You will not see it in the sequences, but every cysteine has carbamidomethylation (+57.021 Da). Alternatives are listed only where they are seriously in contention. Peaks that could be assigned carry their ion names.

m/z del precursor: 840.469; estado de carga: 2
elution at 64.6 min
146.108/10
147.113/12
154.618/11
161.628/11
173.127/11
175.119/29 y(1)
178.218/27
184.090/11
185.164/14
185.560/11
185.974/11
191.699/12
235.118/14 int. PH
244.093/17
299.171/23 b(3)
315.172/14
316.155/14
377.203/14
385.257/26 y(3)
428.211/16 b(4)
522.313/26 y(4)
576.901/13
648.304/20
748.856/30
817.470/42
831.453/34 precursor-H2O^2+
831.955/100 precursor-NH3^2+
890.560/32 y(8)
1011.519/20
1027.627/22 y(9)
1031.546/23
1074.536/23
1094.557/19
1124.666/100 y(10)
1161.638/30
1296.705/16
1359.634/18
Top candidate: QGLEQPHGLVVHPLR (0.99)
Modified residues: none; Formula: C75H122N24O20; Explained intensity: 48%; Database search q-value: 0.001; Protein match: Prolow-density lipoprotein receptor-related protein 1 (LRP1, Q07954); Protein positions: 1699-1713; Protein's organism: Homo sapiens; Precursor neutral mass: 1678.923 Da; Termini: one end was not made by the enzyme; Order taken from the database: Q1-L3, G8-V11, P13-L14

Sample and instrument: The biological material was derived from Homo sapiens. Sample details: material: retinal pigment epithelium, organelle-enriched fraction; clinical group: no AMD (Minnesota Grading System stage 1). Protease used: trypsin. Instrument: Orbitrap Fusion Lumos.